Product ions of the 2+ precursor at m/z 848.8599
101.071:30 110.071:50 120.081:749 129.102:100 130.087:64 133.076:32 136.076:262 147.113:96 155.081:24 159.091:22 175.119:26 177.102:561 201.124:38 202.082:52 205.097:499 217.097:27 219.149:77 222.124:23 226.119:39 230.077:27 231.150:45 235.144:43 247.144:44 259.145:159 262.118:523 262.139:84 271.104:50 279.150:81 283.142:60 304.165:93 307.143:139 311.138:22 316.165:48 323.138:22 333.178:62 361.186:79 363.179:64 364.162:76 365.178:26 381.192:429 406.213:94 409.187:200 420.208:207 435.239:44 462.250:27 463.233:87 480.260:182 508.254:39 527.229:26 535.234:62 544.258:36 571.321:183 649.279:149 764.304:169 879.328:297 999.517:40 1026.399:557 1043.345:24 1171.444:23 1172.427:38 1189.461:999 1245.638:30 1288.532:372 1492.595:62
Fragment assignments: 120.081 is imm F; 129.102 is y1-H2O; 130.087 is y1-NH3; 136.076 is imm Y; 147.113 is y1; 177.102 is a2; 202.082 is internal DN-CO; 205.097 is b2; 219.149 is internal FV-CO; 230.077 is internal DN; 247.144 is internal FV; 262.118 is b3; 262.139 is y2; 283.142 is internal YF-CO; 304.165 is internal GFV; 311.138 is internal YF; 333.178 is y3; 381.192 is a4; 409.187 is b4; 420.208 is y4; 480.260 is a5; 508.254 is b5; 535.234 is y5; 649.279 is y6; 764.304 is y7; 879.328 is y8; 1026.399 is y9; 1171.444 is y10-H2O; 1172.427 is y10-NH3; 1189.461 is y10; 1288.532 is y11
Possible identities: {"GFGFVYFDDNDSADK": "99%"}
Theoretical neutral mass: 1695.7053 Da
Mass error: -0.0 ppm
Backbone bonds with an ion: 13 of 14
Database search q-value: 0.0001
Source protein: Heterogeneous nuclear ribonucleoprotein A0,-like (hnrnpa0l, Q7ZU48)
Protein's organism: Danio rerio
Observed mass: 1695.705 Da

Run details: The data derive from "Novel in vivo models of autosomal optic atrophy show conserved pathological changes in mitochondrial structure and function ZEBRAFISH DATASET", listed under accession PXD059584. Taxon: Danio rerio. Experimental condition: material: larval heads. Proteins were cut into peptides with trypsin. The spectra were recorded on Q Exactive. Processing: isotope clusters collapsed and converted to charge 1; other peaks left as measured.